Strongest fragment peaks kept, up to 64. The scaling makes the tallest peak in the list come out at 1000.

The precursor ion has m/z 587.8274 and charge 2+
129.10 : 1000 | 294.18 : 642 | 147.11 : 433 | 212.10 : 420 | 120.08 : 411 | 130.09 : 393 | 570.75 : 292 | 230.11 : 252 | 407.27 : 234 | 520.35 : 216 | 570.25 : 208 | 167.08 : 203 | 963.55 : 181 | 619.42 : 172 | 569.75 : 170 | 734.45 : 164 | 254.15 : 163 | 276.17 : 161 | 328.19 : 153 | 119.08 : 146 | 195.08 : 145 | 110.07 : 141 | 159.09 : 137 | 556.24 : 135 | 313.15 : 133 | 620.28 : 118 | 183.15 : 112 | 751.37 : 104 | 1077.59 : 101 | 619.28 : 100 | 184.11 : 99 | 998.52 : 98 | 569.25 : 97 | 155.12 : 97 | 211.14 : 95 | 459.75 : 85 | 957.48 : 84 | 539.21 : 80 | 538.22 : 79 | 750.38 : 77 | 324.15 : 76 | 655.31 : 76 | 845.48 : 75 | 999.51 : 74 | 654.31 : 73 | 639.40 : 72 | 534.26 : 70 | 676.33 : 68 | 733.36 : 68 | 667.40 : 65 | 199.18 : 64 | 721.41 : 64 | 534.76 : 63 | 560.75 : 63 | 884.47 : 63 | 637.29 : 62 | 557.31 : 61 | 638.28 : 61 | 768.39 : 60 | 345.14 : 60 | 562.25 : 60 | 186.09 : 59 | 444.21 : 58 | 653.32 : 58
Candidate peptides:
* PNTQDVLIFK: 0.99
Formula: C54H87N13O16; Backbone bonds with an ion: 9 of 9; Taxon: Homo sapiens; Residues the ladder does not order: none
Labelled peaks: 147.11 -> y1, 294.18 -> y2, 407.27 -> y3, 520.35 -> y4, 619.42 -> y5, 734.45 -> y6, 963.55 -> y8, 1077.59 -> y9, 212.10 -> b2, 313.15 -> b3, 556.24 -> b5, 655.31 -> b6, 768.39 -> b7, 129.10 -> y1-H2O, 130.09 -> y1-NH3, 276.17 -> y2-H2O, 845.48 -> y7-NH3, 195.08 -> b2-NH3, 538.22 -> b5-H2O, 539.21 -> b5-NH3, 637.29 -> b6-H2O, 638.28 -> b6-NH3, 750.38 -> b7-H2O, 751.37 -> b7-NH3, 184.11 -> a2, 230.11 -> int. TQ, 328.19 -> int. DVL, 345.14 -> int. TQD, 444.21 -> int. TQDV, 120.08 -> imm F

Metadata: The sample material stems from Homo sapiens. Fragmented using HCD.